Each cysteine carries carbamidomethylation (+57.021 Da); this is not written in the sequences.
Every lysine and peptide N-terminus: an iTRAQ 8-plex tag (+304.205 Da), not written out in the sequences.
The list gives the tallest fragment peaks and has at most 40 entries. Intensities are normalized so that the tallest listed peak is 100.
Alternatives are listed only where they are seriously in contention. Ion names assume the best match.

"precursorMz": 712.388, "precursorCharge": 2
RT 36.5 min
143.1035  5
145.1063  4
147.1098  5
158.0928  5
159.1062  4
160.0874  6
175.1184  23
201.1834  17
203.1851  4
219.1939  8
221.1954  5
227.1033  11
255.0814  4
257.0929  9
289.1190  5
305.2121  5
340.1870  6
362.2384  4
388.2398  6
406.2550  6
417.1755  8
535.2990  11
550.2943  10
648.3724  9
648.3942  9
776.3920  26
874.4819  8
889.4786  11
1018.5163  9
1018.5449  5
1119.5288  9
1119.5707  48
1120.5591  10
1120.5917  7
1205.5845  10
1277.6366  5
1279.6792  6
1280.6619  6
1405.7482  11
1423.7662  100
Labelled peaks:
mz,ion
175.1184,y1 +R
550.2943,y4 +LFD
776.3920,y6 +PE
889.4786,y7 +L
1018.5163,y8 +E
406.2550,b1 +T
535.2990,b2 +E
648.3942,b3 +L
874.4819,b5 +PE
158.0928,y1-NH3
1423.7662,prec
340.1870,internal ELP
305.2121,cleaved tag
Best hit: TELPELFDR (secure)
Mods: only the fixed ones
Formula: C57[13C]7H102N15[15N]O20
Bond coverage: 5 of 8
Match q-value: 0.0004
Source protein: Tyrosine--tRNA ligase, mitochondrial (Yars2, Q8BYL4)
Position in protein: 53-61
Taxon: Mus musculus
Precursor neutral mass: 1422.761 Da
Order taken from the database: P4-E5, L6-D8

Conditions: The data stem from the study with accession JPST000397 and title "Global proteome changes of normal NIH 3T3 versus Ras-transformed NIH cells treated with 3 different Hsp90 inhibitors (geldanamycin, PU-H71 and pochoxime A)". Origin (species): Mus musculus. An isogenic pair of normal and Ras-transformed NIH-3T3 mouse fibroblasts was used to test how three chemically different Hsp90 inhibitors (geldanamycin, PU-H71, pochoxime A) change the proteome, and whether transformed cells are more sensitive. Cells were treated at IC25 doses or with DMSO for 24 h, and the eight conditions were multiplexed with iTRAQ 8-plex in three biological experiments, each fractionated before LC-MS/MS. Experimental condition: material: cultured fibroblast cells; time: 24 h treatment; medium: DMEM with 10% fetal bovine serum; mixed in run: normal NIH-3T3 and Ras-transformed NIH-3T3 cells treated with vehicle (DMSO), geldanamycin, PU-H71 or pochoxime A. Cleavage enzyme: trypsin. Spectrometer: TripleTOF 5600.